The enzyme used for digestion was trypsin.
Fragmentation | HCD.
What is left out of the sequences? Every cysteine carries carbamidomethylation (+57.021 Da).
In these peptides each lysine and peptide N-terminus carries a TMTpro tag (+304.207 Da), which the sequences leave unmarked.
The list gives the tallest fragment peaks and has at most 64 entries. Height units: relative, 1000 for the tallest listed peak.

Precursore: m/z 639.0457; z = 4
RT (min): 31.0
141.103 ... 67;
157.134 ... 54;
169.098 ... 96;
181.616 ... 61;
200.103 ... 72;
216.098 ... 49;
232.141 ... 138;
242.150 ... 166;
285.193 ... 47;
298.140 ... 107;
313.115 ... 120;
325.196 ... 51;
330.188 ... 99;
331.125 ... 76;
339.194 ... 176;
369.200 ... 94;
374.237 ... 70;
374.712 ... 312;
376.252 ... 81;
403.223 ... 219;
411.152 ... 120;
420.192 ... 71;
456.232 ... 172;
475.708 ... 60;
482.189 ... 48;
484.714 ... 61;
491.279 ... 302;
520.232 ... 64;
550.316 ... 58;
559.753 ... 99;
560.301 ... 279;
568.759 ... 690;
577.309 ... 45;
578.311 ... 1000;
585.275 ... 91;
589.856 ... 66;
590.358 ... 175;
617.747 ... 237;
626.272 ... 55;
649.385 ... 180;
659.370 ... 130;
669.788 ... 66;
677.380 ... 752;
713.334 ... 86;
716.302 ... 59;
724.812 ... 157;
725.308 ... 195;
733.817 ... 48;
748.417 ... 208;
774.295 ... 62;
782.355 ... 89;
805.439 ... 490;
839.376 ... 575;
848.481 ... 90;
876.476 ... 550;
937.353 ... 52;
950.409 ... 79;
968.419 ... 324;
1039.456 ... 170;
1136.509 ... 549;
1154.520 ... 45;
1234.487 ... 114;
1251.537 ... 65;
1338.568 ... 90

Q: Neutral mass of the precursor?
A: Mass (neutral) 2552.154 Da, computed as (m/z − 1.00728) × 4.

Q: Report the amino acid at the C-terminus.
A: R (arginine).

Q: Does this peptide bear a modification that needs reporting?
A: Yes, it has phosphorylation on S16.

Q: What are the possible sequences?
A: ADSVAGAIQSDPAEGS[Phospho]QESHGR (confidence 99%)

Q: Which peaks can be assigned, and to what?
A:
m/z 141.103: PA-CO internal
m/z 169.098: PA internal
m/z 200.103: AGA internal
m/z 216.098: QS internal
m/z 232.141: y2
m/z 242.150: IQ internal
m/z 298.140: PAE internal
m/z 313.115: QSD-H2O internal
m/z 331.125: QSD internal
m/z 369.200: y3
m/z 376.252: b1
m/z 420.192: y8-H3PO4++
m/z 456.232: y4
m/z 484.714: y9-H3PO4++
m/z 491.279: b2
m/z 520.232: y10-H3PO4++
m/z 550.316: a3
m/z 560.301: b3-H2O
m/z 568.759: y11-H3PO4++
m/z 578.311: b3
m/z 585.275: y5
m/z 617.747: y11++
m/z 626.272: y18+++
m/z 649.385: a4
m/z 659.370: b4-H2O
m/z 669.788: y13-H3PO4++
m/z 677.380: b4
m/z 713.334: y6
m/z 733.817: y14-H3PO4++
m/z 748.417: b5
m/z 774.295: y14-NH3++
m/z 782.355: y7-H3PO4
m/z 805.439: b6
m/z 839.376: y8-H3PO4
m/z 848.481: a7
m/z 876.476: b7
m/z 937.353: y8
m/z 968.419: y9-H3PO4
m/z 1039.456: y10-H3PO4
m/z 1136.509: y11-H3PO4
m/z 1234.487: y11
m/z 1251.537: y12-H3PO4
m/z 1338.568: y13-H3PO4

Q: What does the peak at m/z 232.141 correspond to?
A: At m/z 232.141 the ion is y2, which denotes the last 2 residues (GR), charge 1+.

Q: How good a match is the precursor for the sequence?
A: Compared with the calculated m/z (639.0439), the error amounts to +2.8 ppm.

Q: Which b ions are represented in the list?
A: b1, b2, b3, b4, b5, b6 and b7.